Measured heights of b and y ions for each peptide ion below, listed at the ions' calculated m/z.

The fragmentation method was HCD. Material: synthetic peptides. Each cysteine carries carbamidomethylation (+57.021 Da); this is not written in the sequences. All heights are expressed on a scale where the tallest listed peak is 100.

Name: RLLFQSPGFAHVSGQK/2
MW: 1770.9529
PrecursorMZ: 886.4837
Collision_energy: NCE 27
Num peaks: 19
147.113 18 y1
332.193 20 y3
383.277 10 b3
419.225 100 y4
518.293 47 y5
530.345 8 b4
627.841 55 b11++
655.352 17 y6
658.404 14 b5
677.375 26 b12++
720.891 28 b13++
745.436 35 b6
749.402 16 b14++
813.431 74 b15++
1027.532 29 y10
1046.578 17 b9
1117.615 49 b10
1254.674 34 b11
1353.743 46 b12

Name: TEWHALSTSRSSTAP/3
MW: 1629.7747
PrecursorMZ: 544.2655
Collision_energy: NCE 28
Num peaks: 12
116.071 100 y1
187.108 10 y2
231.098 7 b2
539.280 8 y11++
554.236 5 b4
625.273 7 b5
672.321 12 b12++
700.849 7 y13++
705.353 7 y7
722.844 38 b13++
738.357 5 b6
758.363 84 b14++

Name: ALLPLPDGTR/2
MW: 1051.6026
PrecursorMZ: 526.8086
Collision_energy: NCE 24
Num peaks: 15
175.119 1 y1
185.128 35 b2
273.138 3 y5++
298.213 21 b3
329.680 1 y6++
333.188 3 y3
378.206 53 y7++
395.265 3 b4
434.748 33 y8++
448.215 1 y4
508.349 3 b5
545.268 38 y5
658.352 3 y6
755.405 100 y7
868.489 5 y8

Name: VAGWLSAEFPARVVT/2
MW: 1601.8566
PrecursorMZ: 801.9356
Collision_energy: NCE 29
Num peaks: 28
120.066 1 y1
171.113 13 b2
219.134 3 y2
228.134 15 b3
414.214 33 b4
474.303 4 y4
527.298 19 b5
545.341 2 y5
595.332 1 y11++
614.330 3 b6
642.393 60 y6
685.367 4 b7
688.372 1 y12++
692.872 8 b13++
742.406 2 b14++
752.401 1 y14++
789.462 40 y7
814.409 4 b8
918.504 29 y8
961.478 3 b9
989.541 33 y9
1076.573 100 y10
1189.658 49 y11
1285.669 2 b12
1375.737 2 y12
1384.737 2 b13
1432.758 7 y13
1503.795 1 y14

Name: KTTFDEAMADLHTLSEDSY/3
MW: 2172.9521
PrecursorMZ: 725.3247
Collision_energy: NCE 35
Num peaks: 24
182.081 100 y1
230.150 5 b2
269.113 32 y2
331.198 2 b3
361.671 1 b6++
384.140 1 y3
478.266 2 b4
498.229 1 b9++
555.742 1 b10++
593.293 7 b5
680.814 8 b12++
722.336 15 b6
731.338 11 b13++
787.880 3 b14++
793.373 7 b7
831.396 3 b15++
895.917 1 b16++
924.413 3 b8
953.430 7 b17++
995.450 1 b9
996.946 2 b18++
1110.477 5 b10
1223.561 6 b11
1360.620 1 b12

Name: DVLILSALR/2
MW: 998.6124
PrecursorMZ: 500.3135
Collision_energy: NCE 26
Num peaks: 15
175.119 3 y1
215.103 43 b2
280.182 1 y5++
288.203 2 y2
328.187 50 b3
336.724 1 y6++
359.240 6 y3
393.266 4 y7++
441.271 15 b4
446.272 36 y4
554.355 2 b5
559.356 100 y5
641.387 1 b6
672.440 58 y6
785.524 45 y7

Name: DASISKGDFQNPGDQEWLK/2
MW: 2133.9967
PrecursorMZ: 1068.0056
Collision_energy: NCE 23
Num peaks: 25
147.113 6 y1
260.197 16 y2
274.103 9 b3
387.187 5 b4
446.276 29 y3
474.219 19 b5
602.314 8 b6
659.336 9 b7
703.377 84 y5
774.363 42 b8
831.400 8 y14++
874.916 42 y15++
875.426 51 y7
921.431 8 b9
938.411 8 b17++
972.479 100 y8
974.974 18 y17++
994.953 21 b18++
1010.492 51 y18++
1049.490 24 b10
1086.521 42 y9
1163.533 61 b11
1361.648 20 y11
1432.634 26 b14
1533.697 22 y13

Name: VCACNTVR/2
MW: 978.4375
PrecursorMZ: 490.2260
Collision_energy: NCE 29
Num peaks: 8
175.119 10 y1
260.106 30 b2
331.143 3 b3
440.692 37 y7++
489.278 12 y4
649.309 32 y5
720.346 100 y6
880.376 29 y7

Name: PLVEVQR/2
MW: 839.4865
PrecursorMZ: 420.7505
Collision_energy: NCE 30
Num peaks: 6
175.119 35 y1
211.144 52 b2
402.246 17 y3
531.289 30 y4
630.357 100 y5
743.441 42 y6

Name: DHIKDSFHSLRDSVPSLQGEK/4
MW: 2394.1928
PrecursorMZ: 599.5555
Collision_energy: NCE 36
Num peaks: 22
147.113 56 y1
253.093 100 b2
333.177 23 y3
366.177 19 b3
379.706 36 y7++
429.240 18 y8++
461.235 29 y4
518.274 10 y14+++
546.606 8 b14+++
574.320 9 y5
590.791 12 b10++
661.352 20 y6
677.348 9 y18+++
708.378 24 y13++
758.404 51 y7
769.871 15 b13++
776.908 20 y14++
819.405 9 b14++
843.400 18 b7
857.473 11 y8
911.448 11 b16++
951.471 10 y17++

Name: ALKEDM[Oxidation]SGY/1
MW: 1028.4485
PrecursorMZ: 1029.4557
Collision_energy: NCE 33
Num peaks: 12
182.081 8 y1
185.128 12 b2
313.223 25 b3
326.135 10 y3
442.266 99 b4
473.170 12 y4
557.293 100 b5
704.328 30 b6
717.240 8 y6
791.360 17 b7
845.335 63 y7
848.382 12 b8

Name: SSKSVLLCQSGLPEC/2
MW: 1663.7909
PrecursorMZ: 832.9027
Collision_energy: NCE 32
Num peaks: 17
179.048 18 y1
303.166 1 b3
308.091 6 y2
390.198 2 b4
405.144 100 y3
489.267 3 b5
518.228 5 y4
602.351 7 b6
662.281 2 y6
715.435 7 b7
790.340 1 y7
875.466 2 b8
950.371 1 y8
1003.524 2 b9
1090.556 1 b10
1147.578 5 b11
1260.662 12 b12

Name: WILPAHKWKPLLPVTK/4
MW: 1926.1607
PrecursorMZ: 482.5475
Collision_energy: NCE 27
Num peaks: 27
147.113 22 y1
222.644 22 y4++
248.160 9 y2
300.171 12 b2
347.229 3 y3
384.255 30 y7++
413.255 2 b3
444.282 42 y4
448.302 3 y8++
449.615 5 y11+++
495.303 2 b12+++
505.645 74 y13+++
541.342 5 y9++
543.340 100 y14+++
557.366 9 y5
581.034 28 y15+++
594.359 12 b15+++
605.390 8 y10++
670.450 4 y6
673.919 10 y11++
685.908 2 b11++
709.438 12 y12++
742.450 3 b12++
757.964 72 y13++
767.503 25 y7
895.598 3 y8
1081.677 2 y9

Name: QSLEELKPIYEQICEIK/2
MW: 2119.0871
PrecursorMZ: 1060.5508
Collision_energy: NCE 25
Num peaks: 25
216.098 3 b2
260.197 5 y2
329.182 4 b3
389.239 4 y3
458.225 10 b4
549.270 9 y4
587.267 17 b5
700.351 21 b6
767.421 3 y12++
786.419 6 b13++
790.413 7 y6
828.446 20 b7
896.464 4 y14++
930.956 7 b15++
953.006 5 y15++
987.498 3 b16++
996.522 4 y16++
1082.519 10 y8
1292.656 100 y10
1420.750 19 y11
1533.834 6 y12
1571.832 4 b13
1662.877 4 y13
1791.920 3 y14
1860.905 4 b15